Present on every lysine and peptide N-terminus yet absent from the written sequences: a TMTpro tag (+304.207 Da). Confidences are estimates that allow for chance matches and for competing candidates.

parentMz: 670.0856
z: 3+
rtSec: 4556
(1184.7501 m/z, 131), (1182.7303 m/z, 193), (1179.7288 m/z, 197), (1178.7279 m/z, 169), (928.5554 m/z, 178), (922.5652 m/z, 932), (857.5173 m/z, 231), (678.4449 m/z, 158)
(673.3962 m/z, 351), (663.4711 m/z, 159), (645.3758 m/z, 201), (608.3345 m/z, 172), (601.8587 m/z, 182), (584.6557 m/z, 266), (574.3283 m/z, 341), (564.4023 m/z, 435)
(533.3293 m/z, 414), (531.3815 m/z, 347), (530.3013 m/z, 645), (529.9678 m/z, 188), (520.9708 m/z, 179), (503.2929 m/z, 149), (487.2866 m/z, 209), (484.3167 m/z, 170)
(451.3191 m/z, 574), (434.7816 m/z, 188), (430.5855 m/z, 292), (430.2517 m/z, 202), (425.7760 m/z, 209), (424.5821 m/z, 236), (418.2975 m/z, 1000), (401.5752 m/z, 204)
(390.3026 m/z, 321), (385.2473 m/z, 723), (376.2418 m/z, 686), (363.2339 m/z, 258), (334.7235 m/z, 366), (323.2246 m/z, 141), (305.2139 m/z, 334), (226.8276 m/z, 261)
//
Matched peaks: intact tag 305.2139 | b3^2+ 334.7235 | b4-H2O^2+ 376.2418 | b4^2+ 385.2473 | a1 390.3026 | b1 418.2975 | b5-H2O^2+ 425.7760 | b5^2+ 434.7816 | y1 451.3191 | b6^2+ 484.3167 | b2 531.3815 | y2 564.4023 | y3 663.4711 | b10^2+ 673.3962
Ranking:
- LIHTVVGTGYVLK, 99%
Modifications: only the fixed ones
Theoretical neutral mass: 2007.2378 Da
Error: -1.4 ppm
Intensity explained: 47%
Bonds covered: 9 of 12
Organism: Bdellovibrio bacteriovorus
Order not shown by the fragments: G7-Y10

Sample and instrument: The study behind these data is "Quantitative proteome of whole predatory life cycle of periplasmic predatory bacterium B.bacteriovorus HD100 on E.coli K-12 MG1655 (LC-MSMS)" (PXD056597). The material is from Bdellovibrio bacteriovorus HD100. Sample conditions: strain: HD100 and K-12 MG1655; material: cell pellet; genotype: wild type; medium: Ca/HEPES buffer. Proteins were digested with trypsin. Note that the instrument was Orbitrap Fusion Lumos.